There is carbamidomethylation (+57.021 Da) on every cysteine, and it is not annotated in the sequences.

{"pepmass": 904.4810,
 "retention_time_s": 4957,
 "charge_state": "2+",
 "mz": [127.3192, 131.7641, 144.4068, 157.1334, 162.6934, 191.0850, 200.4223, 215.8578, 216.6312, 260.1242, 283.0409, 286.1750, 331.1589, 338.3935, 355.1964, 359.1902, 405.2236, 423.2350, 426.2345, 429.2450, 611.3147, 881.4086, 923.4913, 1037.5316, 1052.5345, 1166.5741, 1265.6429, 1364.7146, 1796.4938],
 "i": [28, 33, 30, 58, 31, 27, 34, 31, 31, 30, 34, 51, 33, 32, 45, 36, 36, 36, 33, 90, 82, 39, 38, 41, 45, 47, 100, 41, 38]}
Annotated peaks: a2 157.1334, int. STA 260.1242, y3 286.1750, b4-H2O 355.1964, int. STAV 359.1902, y4-H2O 405.2236, y4 423.2350, b5-H2O 426.2345, y6 611.3147, y10 923.4913, y11 1037.5316, y12 1166.5741, y13 1265.6429, y14 1364.7146
Possible peptides:
1) AISTAVVENGGVVSTHPLG, 90%
Formula: C78H130N22O27 | Calculated monoisotopic mass: 1806.9476 Da | Precursor error: -0.1 ppm | Share of listed intensity explained: 55% | From protein: Very long-chain specific acyl-CoA dehydrogenase, mitochondrial (ACADVL, A0A671WET0) | Position in protein: 640-658 | Observed mass: 1806.947 Da | Stretches of unproven order: A1-A5, G10-V13, S14-T15, P17-G19

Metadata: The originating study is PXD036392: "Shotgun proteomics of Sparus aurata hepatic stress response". The sample was obtained from Sparus aurata. Sample details: material: liver; trial: hypoxia; time: 48 h. The enzyme used for digestion was trypsin. Analysis was carried out on Q Exactive.